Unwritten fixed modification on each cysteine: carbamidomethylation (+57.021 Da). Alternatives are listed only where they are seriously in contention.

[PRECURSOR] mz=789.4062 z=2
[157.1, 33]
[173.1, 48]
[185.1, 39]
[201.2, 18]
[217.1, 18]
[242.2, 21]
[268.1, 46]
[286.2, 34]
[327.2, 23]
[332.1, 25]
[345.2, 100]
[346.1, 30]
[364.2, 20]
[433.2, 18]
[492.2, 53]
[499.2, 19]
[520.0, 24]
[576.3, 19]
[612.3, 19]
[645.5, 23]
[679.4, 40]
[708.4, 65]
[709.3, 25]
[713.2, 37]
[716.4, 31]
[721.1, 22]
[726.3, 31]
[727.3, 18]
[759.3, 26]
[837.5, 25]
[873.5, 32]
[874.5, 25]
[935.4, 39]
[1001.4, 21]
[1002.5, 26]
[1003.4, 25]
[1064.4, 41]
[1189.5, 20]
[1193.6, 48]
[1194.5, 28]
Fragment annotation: 157.1 is a2; 185.1 is b2; 268.1 is b3-H2O; 286.2 is b3; 327.2 is y3-H2O; 345.2 is y3; 492.2 is y4; 708.4 is y6; 709.3 is y6 isotope; 935.4 is y8; 1064.4 is y9; 1193.6 is y10; 1194.5 is y10 isotope
Likeliest peptide: IATVEENISEFPTK 99%
Elemental formula: C70H112N16O25 | Error: -0.4 ppm | Explained intensity: 46% | Taxon: Trichodesmium erythraeum | Observed mass: 1576.798 Da

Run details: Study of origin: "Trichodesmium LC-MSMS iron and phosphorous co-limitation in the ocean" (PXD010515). Taxonomy: Trichodesmium erythraeum IMS101. Recorded for this sample: strain: IMS101. Enzyme used for proteolysis: trypsin. Spectra from Orbitrap Fusion. Low-resolution MS/MS; allow 0.5 m/z on fragment masses.